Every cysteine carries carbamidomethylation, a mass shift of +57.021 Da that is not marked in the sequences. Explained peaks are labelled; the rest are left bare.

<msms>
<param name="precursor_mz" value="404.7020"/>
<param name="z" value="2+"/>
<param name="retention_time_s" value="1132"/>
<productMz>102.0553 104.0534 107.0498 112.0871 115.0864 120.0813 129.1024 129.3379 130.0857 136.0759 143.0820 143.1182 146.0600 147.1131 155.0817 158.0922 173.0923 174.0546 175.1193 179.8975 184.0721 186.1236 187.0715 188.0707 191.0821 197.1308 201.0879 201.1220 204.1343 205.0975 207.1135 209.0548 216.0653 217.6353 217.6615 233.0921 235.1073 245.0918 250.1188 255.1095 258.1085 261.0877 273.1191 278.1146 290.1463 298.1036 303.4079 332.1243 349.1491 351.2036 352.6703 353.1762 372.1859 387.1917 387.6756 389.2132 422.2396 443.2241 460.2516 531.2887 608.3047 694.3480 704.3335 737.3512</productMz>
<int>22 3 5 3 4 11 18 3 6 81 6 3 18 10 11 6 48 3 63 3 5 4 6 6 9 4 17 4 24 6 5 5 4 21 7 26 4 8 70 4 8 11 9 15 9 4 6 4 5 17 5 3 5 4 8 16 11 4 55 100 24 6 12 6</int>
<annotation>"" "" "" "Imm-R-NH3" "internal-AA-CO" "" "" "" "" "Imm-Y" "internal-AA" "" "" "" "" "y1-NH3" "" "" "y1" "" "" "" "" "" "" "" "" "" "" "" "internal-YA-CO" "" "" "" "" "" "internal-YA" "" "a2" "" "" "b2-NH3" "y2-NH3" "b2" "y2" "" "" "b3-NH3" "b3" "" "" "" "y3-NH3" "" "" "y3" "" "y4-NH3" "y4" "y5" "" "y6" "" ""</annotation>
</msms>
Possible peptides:
#1 NYAAVDR (prob. 99%)
Modified residues: none | Formula: C34H53N11O12 | Calculated monoisotopic mass: 807.3875 Da | Share of listed intensity explained: 53% | Bond coverage: 6 of 6 | Precursor neutral mass: 807.389 Da | Order not shown by the fragments: none

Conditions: Proteins were proteolysed with trypsin. Ion dissociation was performed by HCD.